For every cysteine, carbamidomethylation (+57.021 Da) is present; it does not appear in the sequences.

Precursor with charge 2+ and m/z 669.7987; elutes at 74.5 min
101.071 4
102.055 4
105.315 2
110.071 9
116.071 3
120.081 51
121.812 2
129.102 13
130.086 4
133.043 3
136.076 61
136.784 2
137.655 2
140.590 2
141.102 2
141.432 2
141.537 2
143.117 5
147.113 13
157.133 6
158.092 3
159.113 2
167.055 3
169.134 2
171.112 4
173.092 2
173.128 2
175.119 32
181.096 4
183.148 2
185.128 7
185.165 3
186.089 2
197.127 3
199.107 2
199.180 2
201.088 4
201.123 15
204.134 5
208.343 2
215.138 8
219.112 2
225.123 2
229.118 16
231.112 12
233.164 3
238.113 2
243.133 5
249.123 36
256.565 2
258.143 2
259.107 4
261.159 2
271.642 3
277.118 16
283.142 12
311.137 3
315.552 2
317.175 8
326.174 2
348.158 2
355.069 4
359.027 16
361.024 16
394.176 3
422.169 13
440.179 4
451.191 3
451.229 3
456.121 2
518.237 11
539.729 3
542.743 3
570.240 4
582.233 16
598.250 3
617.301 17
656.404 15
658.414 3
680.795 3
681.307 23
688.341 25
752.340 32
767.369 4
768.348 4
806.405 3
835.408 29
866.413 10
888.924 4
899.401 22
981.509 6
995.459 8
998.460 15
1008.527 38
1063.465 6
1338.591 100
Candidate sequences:
  EFYFAVMM(+15.99)ER	85%
  EFYFAVM(+15.99)MER	10%
Calculated monoisotopic mass: 1337.5784 Da
Intensity explained: 44%
Neutral mass: 1337.583 Da
Annotated peaks, assuming the first: y1 = 175.119 | y3 = 451.191 | y4 = 582.233 | y5 = 681.307 | y6 = 752.340 | y7 = 899.401 | b2 = 277.118 | b3 = 440.179 | y1-NH3 = 158.092 | y4-CH4SO = 518.237 | y5-CH4SO = 617.301 | y6-CH4SO = 688.341 | y7-CH4SO = 835.408 | b2-H2O = 259.107 | b3-H2O = 422.169 | a1 = 102.055 | a2 = 249.123 | imm(F) = 120.081 | imm(Y) = 136.076

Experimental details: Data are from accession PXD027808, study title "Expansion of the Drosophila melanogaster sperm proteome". Sample from Drosophila melanogaster. Experimental condition: strain: w1118; material: sperm from seminal vesicles; time: 7 days old; medium: cornmeal medium. Digested with trypsin. Acquisition instrument: Q Exactive.